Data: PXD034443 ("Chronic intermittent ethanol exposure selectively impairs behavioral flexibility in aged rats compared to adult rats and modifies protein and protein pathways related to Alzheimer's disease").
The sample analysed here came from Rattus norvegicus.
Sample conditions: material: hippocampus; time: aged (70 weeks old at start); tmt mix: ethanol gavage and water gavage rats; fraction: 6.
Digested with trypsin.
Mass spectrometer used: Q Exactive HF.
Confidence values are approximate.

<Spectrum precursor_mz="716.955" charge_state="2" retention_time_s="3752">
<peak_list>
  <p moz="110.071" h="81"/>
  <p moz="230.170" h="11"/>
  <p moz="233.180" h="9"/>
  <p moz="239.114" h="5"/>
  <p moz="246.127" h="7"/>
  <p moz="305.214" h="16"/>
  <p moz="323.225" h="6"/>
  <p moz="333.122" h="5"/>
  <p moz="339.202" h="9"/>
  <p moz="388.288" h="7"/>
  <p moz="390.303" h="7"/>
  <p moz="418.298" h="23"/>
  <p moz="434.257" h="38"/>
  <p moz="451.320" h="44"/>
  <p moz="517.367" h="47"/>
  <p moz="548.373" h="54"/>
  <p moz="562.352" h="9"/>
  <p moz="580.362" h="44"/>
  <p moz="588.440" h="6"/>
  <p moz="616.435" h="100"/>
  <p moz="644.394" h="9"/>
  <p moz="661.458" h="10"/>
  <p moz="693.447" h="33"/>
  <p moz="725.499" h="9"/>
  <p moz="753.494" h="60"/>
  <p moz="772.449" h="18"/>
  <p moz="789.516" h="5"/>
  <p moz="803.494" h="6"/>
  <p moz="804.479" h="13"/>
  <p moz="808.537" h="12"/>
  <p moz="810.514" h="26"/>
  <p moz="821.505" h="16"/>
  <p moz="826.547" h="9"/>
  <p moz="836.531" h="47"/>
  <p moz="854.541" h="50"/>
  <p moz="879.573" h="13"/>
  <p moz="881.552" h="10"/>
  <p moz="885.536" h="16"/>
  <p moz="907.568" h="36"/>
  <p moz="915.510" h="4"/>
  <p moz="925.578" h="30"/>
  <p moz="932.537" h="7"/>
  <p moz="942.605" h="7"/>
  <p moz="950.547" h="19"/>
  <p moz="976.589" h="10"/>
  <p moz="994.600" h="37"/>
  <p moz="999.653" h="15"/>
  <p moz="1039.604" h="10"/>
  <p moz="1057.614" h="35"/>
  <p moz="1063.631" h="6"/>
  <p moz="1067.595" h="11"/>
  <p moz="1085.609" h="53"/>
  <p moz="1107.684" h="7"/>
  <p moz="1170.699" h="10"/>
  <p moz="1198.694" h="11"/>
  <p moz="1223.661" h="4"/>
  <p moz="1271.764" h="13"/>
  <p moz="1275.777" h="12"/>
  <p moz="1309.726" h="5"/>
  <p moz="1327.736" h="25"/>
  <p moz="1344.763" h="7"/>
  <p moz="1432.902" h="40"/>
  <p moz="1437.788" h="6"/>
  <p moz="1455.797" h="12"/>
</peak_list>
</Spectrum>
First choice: [+304.2071]-EPIQLPK[+304.2071]
Assignment confidence: confident, 98%
Mods: a TMTpro tag on the N-terminus and a TMTpro tag on K7
Monoisotopic mass: 1431.8946 Da
Matched intensity: 20%
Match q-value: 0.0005
Precursor neutral mass: 1431.895 Da
Peaks accounted for:
451.320	y1
548.373	y2
661.458	y3
789.516	y4
999.653	y6
434.257	b1
644.394	b3
772.449	b4
885.536	b5
1432.902	precursor
305.214	whole tag
Likely interfering peptide: [+304.2071]-IVVHTAC[+57.0215]IEQLEK[+304.2071] (3+), giving b2 517.367, y2 580.362, b3 616.435, y3 693.447, b4 753.494, y4 821.505, b5 854.541, b6 925.578, y5 950.547, y6 1063.631, b7 1085.609, b8 1198.694, y7 1223.661, b9 1327.736, b10 1455.797